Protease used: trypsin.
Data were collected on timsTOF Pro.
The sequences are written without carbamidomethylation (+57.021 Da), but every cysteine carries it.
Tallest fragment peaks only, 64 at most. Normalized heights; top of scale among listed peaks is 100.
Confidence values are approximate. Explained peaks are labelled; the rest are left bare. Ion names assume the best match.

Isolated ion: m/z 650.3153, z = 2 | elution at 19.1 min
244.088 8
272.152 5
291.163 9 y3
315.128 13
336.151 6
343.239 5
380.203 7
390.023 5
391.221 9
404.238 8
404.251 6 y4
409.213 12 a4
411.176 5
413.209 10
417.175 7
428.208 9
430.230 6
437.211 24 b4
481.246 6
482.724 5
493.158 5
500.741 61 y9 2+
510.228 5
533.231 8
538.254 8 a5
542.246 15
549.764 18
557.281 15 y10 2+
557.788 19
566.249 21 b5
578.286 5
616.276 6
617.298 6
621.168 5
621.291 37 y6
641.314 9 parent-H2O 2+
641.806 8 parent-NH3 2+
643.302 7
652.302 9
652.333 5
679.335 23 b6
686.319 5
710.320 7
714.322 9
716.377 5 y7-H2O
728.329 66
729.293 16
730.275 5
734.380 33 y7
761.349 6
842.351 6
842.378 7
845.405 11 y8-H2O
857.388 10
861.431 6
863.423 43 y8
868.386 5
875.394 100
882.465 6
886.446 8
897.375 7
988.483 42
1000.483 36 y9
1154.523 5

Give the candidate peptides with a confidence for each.
GEIHEIGCLSGK - firm, 99%

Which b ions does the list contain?
b4, b5 and b6.